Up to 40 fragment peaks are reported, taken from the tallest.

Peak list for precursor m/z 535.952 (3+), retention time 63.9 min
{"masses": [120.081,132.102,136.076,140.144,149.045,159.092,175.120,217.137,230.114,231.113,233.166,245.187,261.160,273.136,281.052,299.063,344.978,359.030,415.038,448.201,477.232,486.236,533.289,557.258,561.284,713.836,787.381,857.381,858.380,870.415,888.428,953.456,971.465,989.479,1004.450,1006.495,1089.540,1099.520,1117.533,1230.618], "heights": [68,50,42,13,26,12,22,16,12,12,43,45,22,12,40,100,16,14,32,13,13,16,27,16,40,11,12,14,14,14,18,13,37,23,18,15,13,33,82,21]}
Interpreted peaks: 132.10 [y1+ +L]; 245.19 [y2+ +I]; 261.16 [b2+ +IF]; 561.28 [b4+ +YH]; 787.38 [b6+ +PE]; 888.43 [b7+ +T]; 989.48 [b8+ +T]; 1117.53 [b9+ +Q]; 1230.62 [b10+ +L]; 870.42 [b7-H2O+]; 971.47 [b8-H2O+]; 486.24 [b8-H2O++]; 1099.52 [b9-H2O+]; 233.17 [a2+]; 533.29 [a4+]; 1089.54 [a9+]; 230.11 [int TQ]; 448.20 [int FYH]; 557.26 [int PETTQ]; 120.08 [imm(F)]; 136.08 [imm(Y)]
Call: IFYHPETTQLMIL (high)
Chemical formula: C76H116N16O20S
Calculated monoisotopic mass: 1604.8273 Da
Share of listed intensity explained: 61%
Bonds covered: 9 of 12
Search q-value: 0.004
Precursor neutral mass: 1604.834 Da
Specificity: one end was not made by the enzyme
Order not shown by the fragments: I1-F2, Y3-H4, P5-E6

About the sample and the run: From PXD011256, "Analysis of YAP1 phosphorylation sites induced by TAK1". The material is from Homo sapiens. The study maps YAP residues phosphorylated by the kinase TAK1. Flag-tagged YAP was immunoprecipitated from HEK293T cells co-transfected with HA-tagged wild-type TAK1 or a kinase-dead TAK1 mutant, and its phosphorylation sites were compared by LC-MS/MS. Sample conditions: strain: HEK293T; material: cells; genotype: Flag-YAP with HA-TAK1 overexpression; extract: anti-Flag immunoprecipitate (YAP). Protein cleavage by trypsin. The instrument was LTQ Orbitrap Elite, and the fragmentation method was HCD.